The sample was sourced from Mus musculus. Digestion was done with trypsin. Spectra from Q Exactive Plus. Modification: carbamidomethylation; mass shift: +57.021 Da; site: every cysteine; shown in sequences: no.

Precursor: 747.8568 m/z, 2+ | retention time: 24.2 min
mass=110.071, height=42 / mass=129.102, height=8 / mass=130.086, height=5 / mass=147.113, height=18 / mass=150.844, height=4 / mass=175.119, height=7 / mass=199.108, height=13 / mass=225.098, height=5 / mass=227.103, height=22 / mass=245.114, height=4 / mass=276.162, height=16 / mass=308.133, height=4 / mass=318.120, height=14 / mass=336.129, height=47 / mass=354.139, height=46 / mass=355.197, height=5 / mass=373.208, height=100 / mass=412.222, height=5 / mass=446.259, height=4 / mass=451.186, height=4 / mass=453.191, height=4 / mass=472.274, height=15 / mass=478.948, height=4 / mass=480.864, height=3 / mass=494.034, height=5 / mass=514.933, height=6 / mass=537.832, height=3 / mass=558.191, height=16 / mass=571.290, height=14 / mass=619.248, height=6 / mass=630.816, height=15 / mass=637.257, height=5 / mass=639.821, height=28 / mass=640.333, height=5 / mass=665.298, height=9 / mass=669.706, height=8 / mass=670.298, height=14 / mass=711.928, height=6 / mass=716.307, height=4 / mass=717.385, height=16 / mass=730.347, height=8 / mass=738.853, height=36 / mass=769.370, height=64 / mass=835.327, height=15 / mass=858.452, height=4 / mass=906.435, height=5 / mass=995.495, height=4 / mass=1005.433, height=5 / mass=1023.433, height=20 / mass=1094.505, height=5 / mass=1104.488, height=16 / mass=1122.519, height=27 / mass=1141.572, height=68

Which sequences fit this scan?
ESHPADKEEVPEK
Chance of being right: 0.99

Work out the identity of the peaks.
110.071 = H immonium; 129.102 = y1-18; 130.086 = y1-17; 147.113 = y1; 199.108 = int PE-28; 225.098 = int SH; 227.103 = int PE; 336.129 = b3-18; 354.139 = b3; 355.197 = y3-18; 373.208 = y3; 451.186 = b4; 472.274 = y4; 571.290 = y10^2; 619.248 = b6-18; 630.816 = y11-18^2; 637.257 = b6; 639.821 = y11^2; 670.298 = int PADKEE; 738.853 = precursor-18^2; 858.452 = y7; 1005.433 = b9-18; 1023.433 = b9; 1094.505 = a10; 1104.488 = b10-18; 1122.519 = b10; 1141.572 = y10

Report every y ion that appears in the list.
y1, y3, y4, y7, y10 and y11.

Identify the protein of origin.
DnaJ homolog subfamily C member 16 (Dnajc16, Q80TN4), residues 565 to 577.